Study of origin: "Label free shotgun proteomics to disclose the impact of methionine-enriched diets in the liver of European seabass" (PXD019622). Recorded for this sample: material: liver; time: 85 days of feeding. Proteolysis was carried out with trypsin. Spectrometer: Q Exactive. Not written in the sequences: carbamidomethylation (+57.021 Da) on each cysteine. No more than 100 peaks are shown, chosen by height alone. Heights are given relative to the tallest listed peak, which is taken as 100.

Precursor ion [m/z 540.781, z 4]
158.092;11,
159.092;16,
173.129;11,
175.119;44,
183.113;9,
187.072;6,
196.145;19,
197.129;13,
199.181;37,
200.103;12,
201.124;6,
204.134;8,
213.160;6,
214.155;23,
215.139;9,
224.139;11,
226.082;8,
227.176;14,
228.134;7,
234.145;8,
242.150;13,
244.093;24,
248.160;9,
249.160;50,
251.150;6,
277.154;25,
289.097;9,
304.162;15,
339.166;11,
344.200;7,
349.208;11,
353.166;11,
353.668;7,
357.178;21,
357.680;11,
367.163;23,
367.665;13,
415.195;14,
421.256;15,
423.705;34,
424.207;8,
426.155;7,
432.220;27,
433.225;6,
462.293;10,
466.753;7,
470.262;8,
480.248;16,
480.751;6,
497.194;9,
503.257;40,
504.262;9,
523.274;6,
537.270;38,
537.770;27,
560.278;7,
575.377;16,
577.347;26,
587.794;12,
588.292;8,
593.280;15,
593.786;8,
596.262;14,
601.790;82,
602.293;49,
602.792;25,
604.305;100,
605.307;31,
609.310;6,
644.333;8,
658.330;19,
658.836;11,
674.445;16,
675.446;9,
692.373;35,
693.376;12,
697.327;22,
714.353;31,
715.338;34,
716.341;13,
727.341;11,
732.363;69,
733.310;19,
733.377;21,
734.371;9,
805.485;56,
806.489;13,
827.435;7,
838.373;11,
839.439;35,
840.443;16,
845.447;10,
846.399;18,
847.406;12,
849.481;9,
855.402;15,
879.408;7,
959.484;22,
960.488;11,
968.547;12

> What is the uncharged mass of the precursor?
2159.095 Da, calculated as (m/z − 1.00728) × 4.

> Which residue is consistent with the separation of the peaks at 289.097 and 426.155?
Gap: 137.058 | Match: histidine (H) | Residue mass: 137.059

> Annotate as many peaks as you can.
y1 175.119; y2 304.162; y3 432.220; y4 503.257; y5 604.305; y6 732.363; y7 845.447; b2 289.097; b3 426.155; b4 497.194; b5 596.262; b6²⁺ 367.163; b7 846.399; b7²⁺ 423.705; b8 959.484; b8²⁺ 480.248; b9²⁺ 537.270; b10²⁺ 601.790; b11²⁺ 658.330; y1-NH3 158.092; y3-NH3 415.195; y6-H2O 714.353; y6-NH3 715.338; y7-H2O 827.435; b10-NH3²⁺ 593.280; LI-CO internal 199.181; AQ internal 200.103; IQ-CO internal 214.155; NE-H2O internal 226.082; LI internal 227.176; IN internal 228.134; IQ internal 242.150; NE internal 244.093; HL internal 251.150; INE-H2O internal 339.166; INE internal 357.178; AVHL internal 421.256; LINE internal 470.262; b6²⁺ M+1 367.665; b7²⁺ M+1 424.207; y3 M+1 433.225; b8²⁺ M+1 480.751; y4 M+1 504.262; b9²⁺ M+1 537.770; b10-NH3²⁺ M+1 593.786; b10²⁺ M+1 602.293; b10²⁺ M+2 602.792; y5 M+1 605.307; b11²⁺ M+1 658.836; y6-NH3 M+1 716.341; b7 M+1 847.406; b8 M+1 960.488

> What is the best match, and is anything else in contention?
- CQHAVHLINELIQTAQER (99%)
Looks chimeric with: LYMVLITTK (2+), giving y2 248.160; b2 277.154; y3 349.208; y4 462.293; y5 575.377; y6 674.445; y7 805.485; y8 968.547